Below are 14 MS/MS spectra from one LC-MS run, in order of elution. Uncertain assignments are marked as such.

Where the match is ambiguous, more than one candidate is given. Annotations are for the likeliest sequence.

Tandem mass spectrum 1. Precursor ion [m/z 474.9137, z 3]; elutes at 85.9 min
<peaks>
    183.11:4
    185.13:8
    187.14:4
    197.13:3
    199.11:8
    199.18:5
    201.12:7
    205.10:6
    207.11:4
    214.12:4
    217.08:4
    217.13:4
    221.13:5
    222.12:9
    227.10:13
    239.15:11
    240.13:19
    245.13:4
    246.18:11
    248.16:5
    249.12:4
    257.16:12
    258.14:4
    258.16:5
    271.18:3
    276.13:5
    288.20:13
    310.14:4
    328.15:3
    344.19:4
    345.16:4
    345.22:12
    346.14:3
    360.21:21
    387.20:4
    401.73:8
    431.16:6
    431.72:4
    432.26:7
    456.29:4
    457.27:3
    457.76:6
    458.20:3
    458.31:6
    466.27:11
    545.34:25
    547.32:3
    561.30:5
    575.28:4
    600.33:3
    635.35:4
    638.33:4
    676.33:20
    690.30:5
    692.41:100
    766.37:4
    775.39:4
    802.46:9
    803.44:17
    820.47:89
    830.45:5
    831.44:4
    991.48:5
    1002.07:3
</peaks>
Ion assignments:
246.18 → y2
432.26 → y3
561.30 → y4
676.33 → y5
775.39 → y6
638.33 → y10^2
431.72 → b7^2
991.48 → b8
258.16 → b2-H2O
Best hit: FKKDEVDEWVK - good, 90%
Share of listed intensity explained: 11% | Bonds covered: 6 of 10 | Measured neutral mass: 1421.719 Da
Probably mixed in: KQFSLGIR [z=2] - b2 257.16, y2 288.20, y3 345.22, y4 458.31, y5 545.34, y6 692.41, y7 820.47

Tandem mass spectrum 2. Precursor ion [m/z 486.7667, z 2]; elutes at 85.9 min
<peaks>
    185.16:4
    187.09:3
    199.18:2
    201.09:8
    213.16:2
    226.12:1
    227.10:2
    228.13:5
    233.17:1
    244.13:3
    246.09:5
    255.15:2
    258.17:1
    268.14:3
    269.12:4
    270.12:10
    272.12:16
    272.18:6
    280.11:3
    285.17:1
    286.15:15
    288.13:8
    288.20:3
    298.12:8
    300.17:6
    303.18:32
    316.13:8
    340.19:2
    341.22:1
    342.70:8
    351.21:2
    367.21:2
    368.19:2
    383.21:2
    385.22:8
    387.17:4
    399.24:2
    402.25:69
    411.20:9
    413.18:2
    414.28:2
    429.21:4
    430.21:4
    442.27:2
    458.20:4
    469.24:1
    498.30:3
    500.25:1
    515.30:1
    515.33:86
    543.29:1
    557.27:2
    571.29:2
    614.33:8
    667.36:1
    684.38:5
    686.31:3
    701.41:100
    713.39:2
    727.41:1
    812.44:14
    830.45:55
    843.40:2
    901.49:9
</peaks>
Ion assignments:
303.18 → y2
402.25 → y3
515.33 → y4
258.17 → y4^2
701.41 → y5
351.21 → y5^2
830.45 → y6
901.49 → y7
272.12 → b3
458.20 → b4
571.29 → b5
285.17 → y2-H2O
286.15 → y2-NH3
385.22 → y3-NH3
498.30 → y4-NH3
684.38 → y5-NH3
342.70 → y5-NH3^2
812.44 → y6-H2O
244.13 → a3
430.21 → a4
543.29 → a5
185.16 → internal LV-CO
201.09 → internal AE
213.16 → internal LV
228.13 → internal VQ
272.18 → internal WL-CO
288.13 → internal EW-CO
298.12 → internal EW-H2O
300.17 → internal WL
316.13 → internal EW
341.22 → internal LVQ
387.17 → internal AEW
399.24 → internal WLV
411.20 → internal EWL-H2O
429.21 → internal EWL
500.25 → internal AEWL
Best hit: AAEWLVQR - firm, 99%
Share of listed intensity explained: 87% | Bonds covered: 6 of 7 | Measured neutral mass: 971.519 Da

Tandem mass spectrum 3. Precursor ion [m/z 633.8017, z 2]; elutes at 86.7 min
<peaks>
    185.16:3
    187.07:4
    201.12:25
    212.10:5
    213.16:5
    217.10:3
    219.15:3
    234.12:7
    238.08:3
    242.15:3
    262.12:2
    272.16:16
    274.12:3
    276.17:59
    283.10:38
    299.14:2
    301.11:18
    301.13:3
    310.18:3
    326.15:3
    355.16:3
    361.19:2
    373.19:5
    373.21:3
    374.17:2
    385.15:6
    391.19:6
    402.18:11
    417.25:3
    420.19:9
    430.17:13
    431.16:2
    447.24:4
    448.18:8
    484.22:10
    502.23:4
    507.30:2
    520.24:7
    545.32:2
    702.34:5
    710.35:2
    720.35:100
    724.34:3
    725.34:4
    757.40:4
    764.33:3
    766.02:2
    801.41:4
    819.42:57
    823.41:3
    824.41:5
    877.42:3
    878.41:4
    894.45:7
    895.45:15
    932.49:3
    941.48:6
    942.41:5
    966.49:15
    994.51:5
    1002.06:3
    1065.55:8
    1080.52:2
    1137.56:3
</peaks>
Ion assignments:
276.17 → y2
391.19 → y3
520.24 → y4
720.35 → y6
819.42 → y7
966.49 → y8
1080.52 → y9
1137.56 → y10
187.07 → b2
301.11 → b3
448.18 → b4
373.19 → y3-H2O
374.17 → y3-NH3
502.23 → y4-H2O
702.34 → y6-H2O
801.41 → y7-H2O
283.10 → b3-H2O
430.17 → b4-H2O
431.16 → b4-NH3
420.19 → a4
201.12 → internal SL
234.12 → internal NF-CO
262.12 → internal NF
361.19 → internal NFV
Best hit: EGNFVSLEDTR - firm, 99%
Share of listed intensity explained: 68% | Bonds covered: 8 of 10 | Measured neutral mass: 1265.589 Da

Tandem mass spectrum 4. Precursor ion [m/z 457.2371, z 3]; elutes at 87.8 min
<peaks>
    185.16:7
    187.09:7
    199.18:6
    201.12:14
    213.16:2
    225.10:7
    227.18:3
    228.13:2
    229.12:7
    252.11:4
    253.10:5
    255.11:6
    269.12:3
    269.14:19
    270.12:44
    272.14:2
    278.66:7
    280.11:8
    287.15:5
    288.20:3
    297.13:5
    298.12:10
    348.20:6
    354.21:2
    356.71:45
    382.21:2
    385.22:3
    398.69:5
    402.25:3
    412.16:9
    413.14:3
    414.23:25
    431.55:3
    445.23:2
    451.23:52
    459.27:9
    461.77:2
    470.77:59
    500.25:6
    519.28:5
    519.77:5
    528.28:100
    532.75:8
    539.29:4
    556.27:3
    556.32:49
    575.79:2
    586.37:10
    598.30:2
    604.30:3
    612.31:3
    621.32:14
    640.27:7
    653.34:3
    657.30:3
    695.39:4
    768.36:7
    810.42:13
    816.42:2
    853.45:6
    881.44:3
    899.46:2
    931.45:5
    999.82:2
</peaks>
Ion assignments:
288.20 → y2
402.25 → y3
459.27 → y4
556.32 → y5
278.66 → y5^2
356.71 → y6^2
414.23 → y7^2
470.77 → y8^2
528.28 → y9^2
621.32 → y10^2
598.30 → b10^2
385.22 → y3-NH3
539.29 → y5-NH3
695.39 → y6-NH3
348.20 → y6-NH3^2
810.42 → y7-NH3
461.77 → y8-H2O^2
519.28 → y9-H2O^2
519.77 → y9-NH3^2
612.31 → y10-H2O^2
297.13 → b2-H2O
298.12 → b2-NH3
412.16 → b3-H2O
413.14 → b3-NH3
640.27 → b5-H2O
398.69 → b6-H2O^2
532.75 → b9-H2O^2
287.15 → a2
451.23 → prec-H2O^3
201.12 → internal DL-CO
228.13 → internal NI
229.12 → internal DL
269.12 → internal PGN
272.14 → internal DR
382.21 → internal PGNI
500.25 → internal DLDR
Best hit: QWDLDRPGNIR - firm, 99%
Share of listed intensity explained: 74% | Bonds covered: 10 of 10 | Measured neutral mass: 1368.689 Da

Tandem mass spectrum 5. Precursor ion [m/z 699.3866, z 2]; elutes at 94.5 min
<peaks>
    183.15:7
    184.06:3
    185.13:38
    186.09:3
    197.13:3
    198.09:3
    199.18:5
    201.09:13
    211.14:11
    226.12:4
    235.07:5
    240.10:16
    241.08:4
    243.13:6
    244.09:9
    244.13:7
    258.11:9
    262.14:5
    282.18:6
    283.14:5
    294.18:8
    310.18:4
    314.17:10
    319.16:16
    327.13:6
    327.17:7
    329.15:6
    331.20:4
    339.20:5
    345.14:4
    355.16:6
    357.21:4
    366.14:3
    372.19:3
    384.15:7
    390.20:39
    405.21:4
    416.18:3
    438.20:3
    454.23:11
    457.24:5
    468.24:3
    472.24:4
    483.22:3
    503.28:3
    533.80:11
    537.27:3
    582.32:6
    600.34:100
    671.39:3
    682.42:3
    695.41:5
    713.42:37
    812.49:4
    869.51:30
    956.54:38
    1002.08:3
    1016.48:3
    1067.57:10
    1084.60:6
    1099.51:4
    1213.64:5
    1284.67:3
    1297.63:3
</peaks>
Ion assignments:
262.14 → y2
319.16 → y3
390.20 → y4
503.28 → y5
600.34 → y6
713.42 → y7
357.21 → y7^2
812.49 → y8
869.51 → y9
956.54 → y10
1084.60 → y11
1213.64 → y12
1284.67 → y13
185.13 → b2
314.17 → b3
244.13 → y2-H2O
372.19 → y4-H2O
582.32 → y6-H2O
695.41 → y7-H2O
1067.57 → y11-NH3
533.80 → y11-H2O^2
183.15 → internal LP-CO
201.09 → internal AE
211.14 → internal LP
240.10 → internal EQ-H2O
244.09 → internal AGD
258.11 → internal EQ
282.18 → internal PIA
327.13 → internal EQS-H2O
329.15 → internal AEQ
339.20 → internal PIAG
345.14 → internal EQS
416.18 → internal AEQS
454.23 → internal PIAGD
Best hit: IAEQSGVLPIAGDK - firm, 99%
Share of listed intensity explained: 80% | Bonds covered: 12 of 13 | Measured neutral mass: 1396.759 Da

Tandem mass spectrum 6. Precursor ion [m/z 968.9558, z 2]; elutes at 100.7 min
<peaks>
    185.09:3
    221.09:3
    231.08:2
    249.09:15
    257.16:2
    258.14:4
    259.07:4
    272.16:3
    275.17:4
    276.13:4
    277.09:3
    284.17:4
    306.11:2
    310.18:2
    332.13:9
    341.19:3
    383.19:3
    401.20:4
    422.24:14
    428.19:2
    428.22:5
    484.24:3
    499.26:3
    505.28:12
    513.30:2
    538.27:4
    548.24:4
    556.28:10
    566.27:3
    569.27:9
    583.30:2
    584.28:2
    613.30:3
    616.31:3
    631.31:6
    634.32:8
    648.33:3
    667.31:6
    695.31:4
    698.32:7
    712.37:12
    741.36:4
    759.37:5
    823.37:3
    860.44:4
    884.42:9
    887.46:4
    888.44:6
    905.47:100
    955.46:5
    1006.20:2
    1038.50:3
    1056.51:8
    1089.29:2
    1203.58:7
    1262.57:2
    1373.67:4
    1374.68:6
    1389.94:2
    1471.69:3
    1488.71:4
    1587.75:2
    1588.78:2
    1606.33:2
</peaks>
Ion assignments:
284.17 → y2
341.19 → y3
428.22 → y4
499.26 → y5
556.28 → y6
712.37 → y8
884.42 → y10
955.46 → y11
1056.51 → y12
1203.58 → y13
1373.67 → y15
1488.71 → y16
249.09 → b2
538.27 → y6-H2O
1038.50 → y12-H2O
1471.69 → y16-NH3
185.09 → b2-CH4SO
231.08 → b2-H2O
332.13 → b3-H2O
221.09 → a2
1374.68 → y15 iso1
Best hit: M(ox)TTVDGLFTAGDGVGASGHK - firm, 99%
Share of listed intensity explained: 31% | Bonds covered: 13 of 19 | Measured neutral mass: 1935.897 Da

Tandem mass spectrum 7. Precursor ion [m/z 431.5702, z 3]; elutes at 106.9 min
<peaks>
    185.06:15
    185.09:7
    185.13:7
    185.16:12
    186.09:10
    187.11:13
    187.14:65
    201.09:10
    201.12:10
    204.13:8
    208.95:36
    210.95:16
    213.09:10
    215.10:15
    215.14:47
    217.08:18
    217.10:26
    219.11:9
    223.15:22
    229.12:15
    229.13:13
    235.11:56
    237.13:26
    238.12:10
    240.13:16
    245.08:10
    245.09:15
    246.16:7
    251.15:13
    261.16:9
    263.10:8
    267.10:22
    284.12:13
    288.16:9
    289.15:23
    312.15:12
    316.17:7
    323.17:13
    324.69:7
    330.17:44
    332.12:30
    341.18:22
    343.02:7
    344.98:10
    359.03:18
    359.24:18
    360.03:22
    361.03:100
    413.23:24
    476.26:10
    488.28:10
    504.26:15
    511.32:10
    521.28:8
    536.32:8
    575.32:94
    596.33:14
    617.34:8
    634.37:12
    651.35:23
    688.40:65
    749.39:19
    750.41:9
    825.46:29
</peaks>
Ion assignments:
575.32 → y5
288.16 → y5^2
201.12 → y2-NH3
511.32 → y5-CH4SO
Best hit: KFEIEAPM(ox)IAK - tentative, 60%
Measured neutral mass: 1291.689 Da

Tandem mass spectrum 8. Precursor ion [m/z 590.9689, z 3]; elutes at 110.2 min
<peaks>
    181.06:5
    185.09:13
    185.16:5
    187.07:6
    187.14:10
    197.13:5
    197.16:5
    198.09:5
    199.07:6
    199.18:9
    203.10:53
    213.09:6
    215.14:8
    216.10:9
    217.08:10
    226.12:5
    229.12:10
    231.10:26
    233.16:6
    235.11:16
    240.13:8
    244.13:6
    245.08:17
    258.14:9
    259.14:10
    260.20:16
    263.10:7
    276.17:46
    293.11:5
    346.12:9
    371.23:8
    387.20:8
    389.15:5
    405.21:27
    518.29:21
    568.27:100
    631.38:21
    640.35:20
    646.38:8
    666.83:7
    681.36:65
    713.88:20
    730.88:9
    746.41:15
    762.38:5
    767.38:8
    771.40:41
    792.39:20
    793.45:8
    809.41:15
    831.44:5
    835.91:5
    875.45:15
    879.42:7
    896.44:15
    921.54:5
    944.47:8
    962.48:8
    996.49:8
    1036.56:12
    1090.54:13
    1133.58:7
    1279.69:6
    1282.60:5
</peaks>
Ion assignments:
276.17 → y2
568.27 → y4
681.36 → y5
809.41 → y6
896.44 → y7
258.14 → b2
405.21 → b3
518.29 → b4
631.38 → b5
746.41 → b6
875.45 → b7
962.48 → b8
1090.54 → b9
259.14 → y2-NH3
792.39 → y6-NH3
879.42 → y7-NH3
240.13 → b2-H2O
387.20 → b3-H2O
944.47 → b8-H2O
198.09 → internal SQ-H2O
199.07 → internal ES-H2O
203.10 → internal ET-CO
213.09 → internal ET-H2O
216.10 → internal SQ
217.08 → internal ES
229.12 → internal ID
231.10 → internal ET
245.08 → internal DE
293.11 → internal YE
Best hit: KEFIIDESQIYETR - firm, 99%
Share of listed intensity explained: 64% | Bonds covered: 10 of 13 | Measured neutral mass: 1769.885 Da

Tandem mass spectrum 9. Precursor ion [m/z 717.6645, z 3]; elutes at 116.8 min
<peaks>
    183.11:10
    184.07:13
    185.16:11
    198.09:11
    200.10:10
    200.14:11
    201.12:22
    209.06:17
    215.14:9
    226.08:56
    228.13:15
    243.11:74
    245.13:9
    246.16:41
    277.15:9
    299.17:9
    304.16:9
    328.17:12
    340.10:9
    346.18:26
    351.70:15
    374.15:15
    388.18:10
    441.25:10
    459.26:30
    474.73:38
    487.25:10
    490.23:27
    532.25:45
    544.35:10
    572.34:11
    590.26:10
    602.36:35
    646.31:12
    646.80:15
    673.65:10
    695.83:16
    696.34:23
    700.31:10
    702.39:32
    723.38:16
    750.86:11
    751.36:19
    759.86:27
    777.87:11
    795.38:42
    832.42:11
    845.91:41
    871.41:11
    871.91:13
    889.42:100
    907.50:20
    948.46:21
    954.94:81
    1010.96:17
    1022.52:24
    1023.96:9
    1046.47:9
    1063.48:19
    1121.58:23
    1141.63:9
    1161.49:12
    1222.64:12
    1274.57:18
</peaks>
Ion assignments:
304.16 → y2
702.39 → y5
351.70 → y5^2
948.46 → y7
474.73 → y7^2
1063.48 → y8
532.25 → y8^2
695.83 → y11^2
759.86 → y12^2
795.38 → y13^2
845.91 → y14^2
889.42 → y15^2
954.94 → y16^2
243.11 → b2
374.15 → b3
1046.47 → y8-NH3
1161.49 → y9-NH3
1274.57 → y10-NH3
750.86 → y12-H2O^2
751.36 → y12-NH3^2
226.08 → b2-NH3
200.10 → internal AQ
200.14 → internal QV-CO
228.13 → internal QV
299.17 → internal AQV
388.18 → internal STAQ
696.34 → y11^2 iso1
Best hit: NQMSTAQVLDDMDLERER - firm, 99%
Share of listed intensity explained: 58% | Bonds covered: 10 of 17 | Measured neutral mass: 2149.972 Da

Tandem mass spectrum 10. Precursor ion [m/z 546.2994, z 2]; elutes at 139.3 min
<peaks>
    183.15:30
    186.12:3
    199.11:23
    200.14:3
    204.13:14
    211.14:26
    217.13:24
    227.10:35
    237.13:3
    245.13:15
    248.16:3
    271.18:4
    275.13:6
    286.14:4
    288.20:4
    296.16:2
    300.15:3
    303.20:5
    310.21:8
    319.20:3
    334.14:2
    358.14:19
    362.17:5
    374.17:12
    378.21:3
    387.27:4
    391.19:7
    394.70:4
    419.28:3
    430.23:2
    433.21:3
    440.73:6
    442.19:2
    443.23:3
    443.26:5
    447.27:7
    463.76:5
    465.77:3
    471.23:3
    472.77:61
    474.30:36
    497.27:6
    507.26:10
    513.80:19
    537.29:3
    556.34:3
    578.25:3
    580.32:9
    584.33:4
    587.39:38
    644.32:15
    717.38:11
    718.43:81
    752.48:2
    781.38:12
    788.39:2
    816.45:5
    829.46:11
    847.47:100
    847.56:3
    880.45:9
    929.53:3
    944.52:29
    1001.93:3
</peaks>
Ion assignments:
288.20 → y2
387.27 → y3
474.30 → y4
587.39 → y5
718.43 → y6
847.47 → y7
944.52 → y8
472.77 → y8^2
245.13 → b2
374.17 → b3
271.18 → y2-NH3
829.46 → y7-H2O
463.76 → y8-H2O^2
217.13 → a2
537.29 → prec-H2O^2
199.11 → internal PE-CO
227.10 → internal PE
358.14 → internal PEM
471.23 → internal PEMI
Best hit: FPEMISVLR - firm, 99%
Share of listed intensity explained: 64% | Bonds covered: 7 of 8 | Measured neutral mass: 1090.584 Da

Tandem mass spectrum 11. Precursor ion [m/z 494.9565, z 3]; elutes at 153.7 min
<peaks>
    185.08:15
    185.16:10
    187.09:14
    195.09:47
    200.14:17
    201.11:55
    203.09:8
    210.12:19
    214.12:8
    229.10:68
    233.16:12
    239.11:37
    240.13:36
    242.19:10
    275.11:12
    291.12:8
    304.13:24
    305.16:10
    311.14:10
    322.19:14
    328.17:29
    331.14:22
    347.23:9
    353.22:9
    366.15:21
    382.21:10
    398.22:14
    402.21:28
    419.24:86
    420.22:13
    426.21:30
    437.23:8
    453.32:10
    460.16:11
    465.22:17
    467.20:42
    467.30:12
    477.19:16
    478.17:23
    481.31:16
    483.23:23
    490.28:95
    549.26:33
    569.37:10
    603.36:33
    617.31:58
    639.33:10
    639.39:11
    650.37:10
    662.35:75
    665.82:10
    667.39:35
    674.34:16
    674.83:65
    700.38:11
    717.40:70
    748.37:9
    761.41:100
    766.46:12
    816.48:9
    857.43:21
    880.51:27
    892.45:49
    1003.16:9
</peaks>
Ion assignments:
322.19 → y2
419.24 → y3
210.12 → y3^2
490.28 → y4
603.36 → y5
717.40 → y6
816.48 → y7
382.21 → y10^3
242.19 → b2
481.31 → b5
667.39 → b6
766.46 → b7
880.51 → b8
305.16 → y2-NH3
402.21 → y3-NH3
700.38 → y6-NH3
650.37 → b6-NH3
453.32 → a5
639.39 → a6
240.13 → internal PAA
353.22 → internal LPAA
426.21 → internal PAAW
639.33 → internal PAAWVN
Best hit: KLPAAWVNIAPFR - firm, 99%
Share of listed intensity explained: 36% | Bonds covered: 9 of 12 | Measured neutral mass: 1481.848 Da

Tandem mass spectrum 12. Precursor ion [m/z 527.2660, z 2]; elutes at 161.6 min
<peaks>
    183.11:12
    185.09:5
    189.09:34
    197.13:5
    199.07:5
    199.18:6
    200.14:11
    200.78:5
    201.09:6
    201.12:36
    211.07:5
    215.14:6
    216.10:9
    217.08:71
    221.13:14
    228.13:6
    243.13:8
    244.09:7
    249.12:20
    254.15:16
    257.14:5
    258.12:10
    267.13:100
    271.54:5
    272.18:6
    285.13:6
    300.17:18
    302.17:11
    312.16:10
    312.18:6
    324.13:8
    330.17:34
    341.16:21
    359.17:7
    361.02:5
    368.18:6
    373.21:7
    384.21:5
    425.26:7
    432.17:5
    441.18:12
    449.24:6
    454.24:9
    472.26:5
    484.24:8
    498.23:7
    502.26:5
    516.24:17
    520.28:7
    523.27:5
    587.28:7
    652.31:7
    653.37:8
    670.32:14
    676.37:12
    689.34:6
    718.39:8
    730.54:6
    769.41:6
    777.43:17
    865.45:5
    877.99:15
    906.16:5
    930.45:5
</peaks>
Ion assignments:
267.13 → y2
217.08 → b2
330.17 → b3
516.24 → b4
587.28 → b5
249.12 → y2-H2O
449.24 → y4-H2O
520.28 → y5-H2O
199.07 → b2-H2O
312.16 → b3-H2O
498.23 → b4-H2O
670.32 → b6-H2O
189.09 → a2
302.17 → a3
183.11 → internal TV-H2O
201.12 → internal TV
215.14 → internal EL-CO
243.13 → internal EL
258.12 → internal WA
272.18 → internal LW-CO
300.17 → internal LW
341.16 → internal WAT-H2O
359.17 → internal WAT
373.21 → internal ATVT
472.26 → internal LWAT
Best hit: SELWATVTF - firm, 99%
Share of listed intensity explained: 62% | Bonds covered: 5 of 8 | Measured neutral mass: 1052.517 Da

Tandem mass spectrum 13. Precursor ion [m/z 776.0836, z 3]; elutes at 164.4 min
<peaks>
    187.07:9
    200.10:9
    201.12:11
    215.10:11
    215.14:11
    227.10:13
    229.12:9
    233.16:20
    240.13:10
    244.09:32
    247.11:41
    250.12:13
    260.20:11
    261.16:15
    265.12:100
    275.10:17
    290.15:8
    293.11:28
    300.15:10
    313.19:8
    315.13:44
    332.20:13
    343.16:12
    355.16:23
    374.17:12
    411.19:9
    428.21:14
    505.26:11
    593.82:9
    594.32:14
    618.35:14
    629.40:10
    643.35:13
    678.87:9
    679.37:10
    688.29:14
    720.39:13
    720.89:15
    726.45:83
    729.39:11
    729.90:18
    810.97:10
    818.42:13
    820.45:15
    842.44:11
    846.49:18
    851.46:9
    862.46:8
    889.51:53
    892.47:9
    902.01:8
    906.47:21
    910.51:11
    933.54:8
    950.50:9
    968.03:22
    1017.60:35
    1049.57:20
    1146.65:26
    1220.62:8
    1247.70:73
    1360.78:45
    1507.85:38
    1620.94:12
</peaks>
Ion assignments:
290.15 → y2
629.40 → y5
726.45 → y6
889.51 → y7
1017.60 → y8
1146.65 → y9
1247.70 → y10
1360.78 → y11
1507.85 → y12
1620.94 → y13
810.97 → y13^2
846.49 → y14^2
910.51 → y15^2
968.03 → y16^2
293.11 → b2
902.01 → y15-NH3^2
275.10 → b2-H2O
374.17 → b3-H2O
688.29 → b6-H2O
265.12 → a2
200.10 → internal QA
201.12 → internal ID-CO
215.10 → internal VD
215.14 → internal IT
229.12 → internal ID
233.16 → internal LF-CO
244.09 → internal DQ
261.16 → internal LF
313.19 → internal QAL
315.13 → internal DQA
332.20 → internal ALF
343.16 → internal VDQ
428.21 → internal DQAL
Best hit: EYVDQALFITEKYPLLIDR - firm, 99%
Share of listed intensity explained: 67% | Bonds covered: 14 of 18 | Measured neutral mass: 2325.229 Da

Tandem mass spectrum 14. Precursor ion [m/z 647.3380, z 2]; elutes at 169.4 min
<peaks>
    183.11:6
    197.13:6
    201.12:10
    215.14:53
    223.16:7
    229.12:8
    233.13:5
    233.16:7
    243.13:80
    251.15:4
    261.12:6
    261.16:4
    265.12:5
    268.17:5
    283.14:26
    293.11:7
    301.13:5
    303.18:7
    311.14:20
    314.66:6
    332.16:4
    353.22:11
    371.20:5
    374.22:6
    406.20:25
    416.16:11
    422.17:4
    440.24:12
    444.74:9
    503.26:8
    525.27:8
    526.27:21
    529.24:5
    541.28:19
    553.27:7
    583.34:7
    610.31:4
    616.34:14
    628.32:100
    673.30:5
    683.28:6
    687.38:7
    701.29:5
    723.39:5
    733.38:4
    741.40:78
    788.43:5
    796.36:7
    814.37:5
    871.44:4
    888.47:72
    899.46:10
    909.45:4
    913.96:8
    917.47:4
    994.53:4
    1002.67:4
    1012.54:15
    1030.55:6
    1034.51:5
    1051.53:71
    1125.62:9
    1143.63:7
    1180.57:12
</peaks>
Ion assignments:
888.47 → y8
444.74 → y8^2
1051.53 → y9
526.27 → y9^2
243.13 → b2
406.20 → b3
871.44 → y8-NH3
1034.51 → y9-NH3
215.14 → a2
Best hit: ELYSAIAELER - tentative, 40%; or LEYSAIAELER - speculative, 15%
Measured neutral mass: 1292.661 Da

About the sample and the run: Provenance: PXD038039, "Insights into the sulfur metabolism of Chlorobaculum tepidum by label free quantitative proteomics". Organism(s): Chlorobaculum tepidum TLS. The sample: material: whole cell lysate; time: 20 hours post incubation. Cleaved with trypsin. The data were collected using HCD fragmentation.